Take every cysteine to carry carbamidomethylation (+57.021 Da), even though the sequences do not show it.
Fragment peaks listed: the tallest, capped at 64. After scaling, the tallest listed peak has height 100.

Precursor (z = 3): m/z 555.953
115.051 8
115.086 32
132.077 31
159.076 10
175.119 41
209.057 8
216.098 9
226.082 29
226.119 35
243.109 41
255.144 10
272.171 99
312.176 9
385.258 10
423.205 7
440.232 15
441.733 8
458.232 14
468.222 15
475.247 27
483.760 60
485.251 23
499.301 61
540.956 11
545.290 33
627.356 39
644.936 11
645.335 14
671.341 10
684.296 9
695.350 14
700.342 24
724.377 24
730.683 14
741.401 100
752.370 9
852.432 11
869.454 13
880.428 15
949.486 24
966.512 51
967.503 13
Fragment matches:
- y1, 175.119
- int. SQ, 216.098
- b2-NH3, 226.082
- int. QP, 226.119
- b2, 243.109
- y2-NH3, 255.144
- y2, 272.171
- y3, 385.258
- b3-NH3, 468.222
- y8-NH3²⁺, 475.247
- y8²⁺, 483.760
- b3, 485.251
- y4, 499.301
- y5, 627.356
- int. PQNQNI, 695.350
- b5, 700.342
- y6-NH3, 724.377
- y6, 741.401
- y7-NH3, 852.432
- y7, 869.454
- y8-NH3, 949.486
- y8, 966.512
Peptide candidates:
1) NQK(+114.04)SQPQNQNIPR [almost certain]
Chemical formula: C67H112N26O24; Calculated mass: 1664.8343 Da; Share of listed intensity explained: 73%; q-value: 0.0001; Measured neutral mass: 1664.837 Da; Residues whose order the peaks leave open: N1-Q2, S4-Q5

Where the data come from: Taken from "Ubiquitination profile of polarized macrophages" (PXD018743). In terms of species, the sample is from Mus musculus. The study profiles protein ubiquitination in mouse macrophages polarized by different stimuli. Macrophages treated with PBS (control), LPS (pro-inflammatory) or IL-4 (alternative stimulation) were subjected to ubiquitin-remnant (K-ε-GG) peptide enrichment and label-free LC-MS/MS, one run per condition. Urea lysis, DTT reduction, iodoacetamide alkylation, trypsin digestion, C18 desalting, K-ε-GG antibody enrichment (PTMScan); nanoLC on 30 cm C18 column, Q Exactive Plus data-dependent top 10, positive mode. Sample details: material: macrophages; treatment: vehicle (PBS); extract: K-ε-GG ubiquitin remnant peptide enrichment. Proteolysis: trypsin. Fragmentation by HCD.